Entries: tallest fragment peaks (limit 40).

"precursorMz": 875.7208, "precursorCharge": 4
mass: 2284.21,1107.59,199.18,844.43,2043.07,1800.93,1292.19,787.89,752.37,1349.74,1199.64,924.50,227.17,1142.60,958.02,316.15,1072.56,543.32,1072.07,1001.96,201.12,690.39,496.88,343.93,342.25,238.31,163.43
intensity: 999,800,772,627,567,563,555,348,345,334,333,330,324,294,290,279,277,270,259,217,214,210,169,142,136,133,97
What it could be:
* ILSDLFDIGELAAVELLLAGEHQQPHFPGLTR (high)
Formula: C160H251N41O47 | Theoretical neutral mass: 3498.8511 Da | Intensity explained: 68% | Bonds covered: 11 of 31 | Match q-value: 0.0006 | Protein's organism: Homo sapiens | Neutral mass: 3498.854 Da | Peptide ends: one end was not made by the enzyme
Assigned peaks: 2284.21 [y21], 199.18 [a2], 844.43 [y15++], 2043.07 [y18], 1800.93 [y16], 1292.19 [y24++], 787.89 [y14++], 752.37 [y13++], 924.50 [y8], 227.17 [b2], 1142.60 [y21++], 316.15 [int. LSD], 543.32 [y5], 201.12 [int. LS], 690.39 [y6]

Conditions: The sample was prepared from Homo sapiens. The enzyme used for digestion was trypsin. Which instrument? Q Exactive. Processing: isotope clusters collapsed and converted to charge 1; other peaks left as measured.